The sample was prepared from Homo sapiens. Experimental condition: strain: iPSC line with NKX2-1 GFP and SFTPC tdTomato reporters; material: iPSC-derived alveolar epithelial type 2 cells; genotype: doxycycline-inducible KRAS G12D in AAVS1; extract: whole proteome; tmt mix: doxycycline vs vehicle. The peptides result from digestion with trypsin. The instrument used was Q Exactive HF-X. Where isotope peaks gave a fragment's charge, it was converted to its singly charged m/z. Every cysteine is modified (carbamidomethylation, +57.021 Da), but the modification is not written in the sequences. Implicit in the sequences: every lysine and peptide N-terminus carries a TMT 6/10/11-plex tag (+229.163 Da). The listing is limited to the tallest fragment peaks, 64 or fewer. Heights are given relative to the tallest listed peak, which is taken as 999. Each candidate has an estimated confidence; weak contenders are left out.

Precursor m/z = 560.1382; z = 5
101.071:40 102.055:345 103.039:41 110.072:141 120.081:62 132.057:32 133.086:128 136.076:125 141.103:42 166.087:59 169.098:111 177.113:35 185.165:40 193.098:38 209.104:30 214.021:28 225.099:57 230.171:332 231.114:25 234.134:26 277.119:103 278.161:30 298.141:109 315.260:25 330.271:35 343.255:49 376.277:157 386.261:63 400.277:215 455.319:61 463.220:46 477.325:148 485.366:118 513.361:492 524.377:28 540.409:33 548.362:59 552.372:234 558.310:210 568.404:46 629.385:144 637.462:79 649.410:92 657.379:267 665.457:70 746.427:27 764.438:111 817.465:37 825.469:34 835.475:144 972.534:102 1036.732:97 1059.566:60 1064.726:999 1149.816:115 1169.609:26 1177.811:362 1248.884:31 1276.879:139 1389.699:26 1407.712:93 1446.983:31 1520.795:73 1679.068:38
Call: LGLPPKIVIGYQSHADTATK (confident)
Mods: only the fixed ones | Mass error: +1.0 ppm | Backbone bonds with an ion: 16 of 19 | Protein match: Eukaryotic translation initiation factor 4E (EIF4E, P06730) | Location: 187-206 | Species: Homo sapiens
Peak annotations:
101.071: imm. Q
110.072: imm. H
136.076: imm. Y
209.104: HA internal
225.099: SH internal
230.171: whole tag
315.260: a1
343.255: b1
376.277: y1
400.277: b2
455.319: PK internal
477.325: y2
485.366: a3
513.361: b3
548.362: y3
552.372: PPK internal
568.404: PKI internal
649.410: y4
665.457: LPPK internal
746.427: y5-H2O
764.438: y5
817.465: y6-H2O
835.475: y6
972.534: y7
1036.732: a6
1059.566: y8
1064.726: b6
1149.816: a7
1169.609: y9-H2O
1177.811: b7
1248.884: a8
1276.879: b8
1389.699: y11-H2O
1407.712: y11
1446.983: b10
1520.795: y12